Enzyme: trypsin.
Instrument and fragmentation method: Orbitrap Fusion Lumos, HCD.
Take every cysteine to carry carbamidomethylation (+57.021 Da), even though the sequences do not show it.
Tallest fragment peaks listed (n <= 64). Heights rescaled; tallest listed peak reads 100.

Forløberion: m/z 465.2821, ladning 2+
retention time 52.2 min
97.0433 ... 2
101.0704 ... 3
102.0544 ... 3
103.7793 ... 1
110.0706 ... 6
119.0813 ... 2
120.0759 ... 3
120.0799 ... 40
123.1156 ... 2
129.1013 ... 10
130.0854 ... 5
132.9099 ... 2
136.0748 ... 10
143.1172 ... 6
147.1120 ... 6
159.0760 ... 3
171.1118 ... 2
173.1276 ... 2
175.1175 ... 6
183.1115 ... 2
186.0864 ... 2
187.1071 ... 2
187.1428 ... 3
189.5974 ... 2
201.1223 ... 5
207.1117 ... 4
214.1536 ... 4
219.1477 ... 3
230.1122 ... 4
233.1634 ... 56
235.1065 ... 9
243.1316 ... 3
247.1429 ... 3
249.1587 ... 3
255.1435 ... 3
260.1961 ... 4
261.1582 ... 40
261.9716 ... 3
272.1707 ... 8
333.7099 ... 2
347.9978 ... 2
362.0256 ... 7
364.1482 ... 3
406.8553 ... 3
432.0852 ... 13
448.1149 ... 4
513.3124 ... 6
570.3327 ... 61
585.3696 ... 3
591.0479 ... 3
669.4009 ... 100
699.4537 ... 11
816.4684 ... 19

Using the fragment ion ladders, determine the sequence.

Neutral precursor mass: 928.550 Da, from m/z 465.2821 at charge 2+.

y series, C-terminal residue first, counted from water plus a proton (19.018):
y1 175.1175: +156.0997 = R
y2 272.1707: +97.0532 = P
y4 513.3124: +241.1417 = a gap, perhaps L/I + Q
y5 570.3327: +57.0203 = G
y6 669.4009: +99.0682 = V
y7 816.4684: +147.0675 = F
Last y ion to MH+: 113.09 = L/I

What the steps support is LFVG[241.1417 Da]PR; they leave the rest open. L = Leu or Ile.

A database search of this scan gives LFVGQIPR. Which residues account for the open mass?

- QI: calculated 241.143, observed 241.1417
Peptide mass: 928.549 Da (calculated).

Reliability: 99%
Matched peaks: y(6) at 669.4009, y(5) at 570.3327, a(2) at 233.1634, b(2) at 261.1582, immonium F at 120.0799, y(7) at 816.4684, y(2) at 272.1707, y(4) at 513.3124, y(1) at 175.1175, internal FV-28 at 219.1477, y(2)-17 at 255.1435, immonium Q at 101.0704, internal FV at 247.1429, internal GQ at 186.0864